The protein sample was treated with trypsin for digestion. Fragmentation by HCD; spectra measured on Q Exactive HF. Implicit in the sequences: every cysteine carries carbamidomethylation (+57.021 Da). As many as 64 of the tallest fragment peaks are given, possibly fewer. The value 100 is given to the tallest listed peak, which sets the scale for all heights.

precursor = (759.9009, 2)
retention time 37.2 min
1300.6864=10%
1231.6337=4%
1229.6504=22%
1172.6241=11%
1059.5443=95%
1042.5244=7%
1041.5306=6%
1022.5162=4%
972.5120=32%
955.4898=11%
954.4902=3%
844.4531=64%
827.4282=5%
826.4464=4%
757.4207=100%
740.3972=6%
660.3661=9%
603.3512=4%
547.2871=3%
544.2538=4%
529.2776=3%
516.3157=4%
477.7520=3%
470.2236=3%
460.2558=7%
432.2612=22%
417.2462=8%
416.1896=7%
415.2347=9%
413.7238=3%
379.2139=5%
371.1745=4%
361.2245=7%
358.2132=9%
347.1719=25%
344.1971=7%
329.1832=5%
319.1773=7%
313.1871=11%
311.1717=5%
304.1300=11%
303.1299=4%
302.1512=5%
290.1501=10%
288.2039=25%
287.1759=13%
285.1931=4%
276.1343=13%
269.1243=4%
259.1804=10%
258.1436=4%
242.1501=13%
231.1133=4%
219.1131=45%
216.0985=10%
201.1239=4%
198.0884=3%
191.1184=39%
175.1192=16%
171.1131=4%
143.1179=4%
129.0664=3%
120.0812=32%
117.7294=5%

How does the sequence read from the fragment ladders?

Precursor record: m/z 759.9009 | charge 2+ | neutral mass 1517.787 Da.

y series, read from the C-terminus, starting from water plus a proton (19.018):
y1 175.1192: +156.1014 = R
y2 288.2039: +113.0847 = L/I
y3 417.2462: +129.0423 = E
y4 516.3157: +99.0695 = V
y5 603.3512: +87.0355 = S
y6 660.3661: +57.0149 = G
y7 757.4207: +97.0546 = P
y8 844.4531: +87.0324 = S
y9 972.5120: +128.0589 = Q
y10 1059.5443: +87.0323 = S
y11 1172.6241: +113.0798 = L/I
y12 1229.6504: +57.0263 = G
y13 1300.6864: +71.0360 = A
From the last y ion to the whole peptide (MH+): 218.11 = a gap that could be A + F

b series read N-terminus first; origin at a proton (1.007):
b2 219.1131: +218.1058 = a gap that could be A + F
b3 290.1501: +71.0370 = A
b4 347.1719: +57.0218 = G
b5 460.2558: +113.0839 = L/I
b6 547.2871: +87.0313 = S

The steps fix <218.1058>AGLSQSPGSVELR, where a mass stands for residues that they leave open. Read L as L or I.

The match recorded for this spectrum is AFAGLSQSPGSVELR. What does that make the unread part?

- AF: calculated 218.106, observed 218.1058
Total: 1517.784 Da calculated, 1517.787 Da from the precursor.

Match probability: 0.99
Ions assigned:
m/z 120.0812: immonium F
m/z 129.0664: internal AG
m/z 143.1179: internal GL-CO
m/z 171.1131: internal GL
m/z 175.1192: y1
m/z 191.1184: a2
m/z 198.0884: internal SQ-H2O
m/z 201.1239: internal LS
m/z 216.0985: internal SQ
m/z 219.1131: b2
m/z 242.1501: internal AGL
m/z 258.1436: internal GLS
m/z 276.1343: internal FAG
m/z 288.2039: y2
m/z 290.1501: b3
m/z 303.1299: internal SQS
m/z 311.1717: internal LSQ-H2O
m/z 319.1773: a4
m/z 329.1832: internal LSQ
m/z 347.1719: b4
m/z 379.2139: y7++
m/z 413.7238: y8-H2O++
m/z 417.2462: y3
m/z 432.2612: a5
m/z 460.2558: b5
m/z 470.2236: internal PGSVE
m/z 477.7520: y9-H2O++
m/z 516.3157: y4
m/z 529.2776: b6-H2O
m/z 547.2871: b6
m/z 603.3512: y5
m/z 660.3661: y6
m/z 740.3972: y7-NH3
m/z 757.4207: y7
m/z 826.4464: y8-H2O
m/z 827.4282: y8-NH3
m/z 844.4531: y8
m/z 955.4898: y9-NH3
m/z 972.5120: y9
m/z 1041.5306: y10-H2O
m/z 1042.5244: y10-NH3
m/z 1059.5443: y10
m/z 1172.6241: y11
m/z 1229.6504: y12
m/z 1300.6864: y13